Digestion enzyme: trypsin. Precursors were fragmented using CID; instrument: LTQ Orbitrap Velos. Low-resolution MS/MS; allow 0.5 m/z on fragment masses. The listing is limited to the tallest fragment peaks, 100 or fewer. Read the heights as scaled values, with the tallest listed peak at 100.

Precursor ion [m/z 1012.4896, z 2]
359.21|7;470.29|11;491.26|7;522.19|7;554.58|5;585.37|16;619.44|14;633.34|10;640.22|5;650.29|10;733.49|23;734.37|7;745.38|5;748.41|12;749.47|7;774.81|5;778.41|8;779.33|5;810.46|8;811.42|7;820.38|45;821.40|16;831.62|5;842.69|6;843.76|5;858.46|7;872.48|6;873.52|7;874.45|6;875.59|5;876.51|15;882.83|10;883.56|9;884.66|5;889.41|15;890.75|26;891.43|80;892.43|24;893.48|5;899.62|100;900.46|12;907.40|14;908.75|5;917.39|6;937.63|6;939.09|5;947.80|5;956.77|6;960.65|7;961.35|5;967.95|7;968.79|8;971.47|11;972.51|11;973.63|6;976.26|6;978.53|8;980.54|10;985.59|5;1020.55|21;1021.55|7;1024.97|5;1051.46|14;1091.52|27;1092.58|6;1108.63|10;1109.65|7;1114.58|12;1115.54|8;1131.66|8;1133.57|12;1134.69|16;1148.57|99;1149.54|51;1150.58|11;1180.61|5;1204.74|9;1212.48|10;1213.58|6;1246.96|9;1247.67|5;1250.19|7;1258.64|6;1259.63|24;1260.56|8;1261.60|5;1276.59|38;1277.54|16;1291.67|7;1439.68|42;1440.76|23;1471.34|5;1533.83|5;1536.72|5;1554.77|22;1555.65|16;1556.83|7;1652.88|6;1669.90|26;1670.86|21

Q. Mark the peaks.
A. b(4) 470.29; y(4) 491.26; b(5) 585.37; y(5) 619.44; y(6) 733.49; y(6) 13C 734.37; b(6) 748.41; b(6) 13C 749.47; y(7) 820.38; y(7) 13C 821.40; b(7)-H2O 858.46; b(7) 876.51; y(8) 891.43; y(8) 13C 892.43; y(16)++ 899.62; y(9) 1020.55; y(9) 13C 1021.55; y(10) 1091.52; y(10) 13C 1092.58; b(10) 1133.57; y(11) 1148.57; y(11) 13C 1149.54; b(11) 1204.74; y(12)-H2O 1258.64; y(12)-NH3 1259.63; y(12)-NH3 13C 1260.56; y(12) 1276.59; y(12) 13C 1277.54; b(12) 1291.67; y(13) 1439.68; y(13) 13C 1440.76; b(14) 1533.83; y(14)-H2O 1536.72; y(14) 1554.77; y(14) 13C 1555.65

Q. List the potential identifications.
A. LIKDDYQGAEASNQQTSR - 0.99

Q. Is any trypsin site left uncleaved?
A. 1 found, after K3.